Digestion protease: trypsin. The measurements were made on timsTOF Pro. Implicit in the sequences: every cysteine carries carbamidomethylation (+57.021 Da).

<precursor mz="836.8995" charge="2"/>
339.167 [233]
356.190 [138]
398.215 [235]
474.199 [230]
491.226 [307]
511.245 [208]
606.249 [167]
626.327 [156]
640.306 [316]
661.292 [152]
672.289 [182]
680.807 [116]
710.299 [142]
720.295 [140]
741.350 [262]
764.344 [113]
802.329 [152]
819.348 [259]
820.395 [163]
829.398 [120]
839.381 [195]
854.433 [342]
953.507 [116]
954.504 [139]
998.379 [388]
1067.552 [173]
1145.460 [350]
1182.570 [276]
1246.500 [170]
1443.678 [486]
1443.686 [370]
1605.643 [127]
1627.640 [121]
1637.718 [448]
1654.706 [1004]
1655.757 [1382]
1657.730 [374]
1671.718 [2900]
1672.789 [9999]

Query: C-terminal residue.
K (lysine).

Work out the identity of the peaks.
y3 = 398.215 | b5-NH3 = 474.199 | b5 = 491.226 | b6 = 606.249 | y5 = 626.327 | b7 = 720.295 | y6 = 741.350 | b8-NH3 = 802.329 | y7 = 854.433 | y8 = 953.507 | y8 isotope = 954.504 | y9 = 1067.552 | b11-NH3 = 1145.460 | y10 = 1182.570 | y12 = 1443.686 | parent = 1672.789

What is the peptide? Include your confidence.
{"TGANFN[+0.9840]NVLDDIHNK": "98%"}

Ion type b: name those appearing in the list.
b5, b6 and b7.

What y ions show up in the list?
y3, y5, y6, y7, y8, y9, y10 and y12.

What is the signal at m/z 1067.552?
The peak at m/z 1067.552 is assigned to y9, which represents the last 9 residues (NVLDDIHNK), charge 1+.

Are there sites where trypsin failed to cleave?
There are none.